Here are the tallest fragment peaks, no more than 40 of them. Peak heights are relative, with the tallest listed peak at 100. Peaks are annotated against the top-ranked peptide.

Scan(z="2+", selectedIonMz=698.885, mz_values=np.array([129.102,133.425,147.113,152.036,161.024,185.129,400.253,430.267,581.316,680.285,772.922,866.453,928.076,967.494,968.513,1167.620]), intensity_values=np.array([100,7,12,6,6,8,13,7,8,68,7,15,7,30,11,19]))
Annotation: 129.102 -> y1-H2O; 967.494 -> y8; 1167.620 -> y10; 866.453 -> y7; 147.113 -> y1; 581.316 -> y4; 430.267 -> b4
Shortlist:
  KTTVTGVEMFRK (confidence 90%)
PTMs: none; Explained intensity: 59%; Precursor neutral mass: 1395.755 Da

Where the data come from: Sampled organism(s): Bacillus subtilis subsp. subtilis str. 168. Conditions of this sample: strain: 168. Enzyme: trypsin. The mass spectrometer was Q Exactive.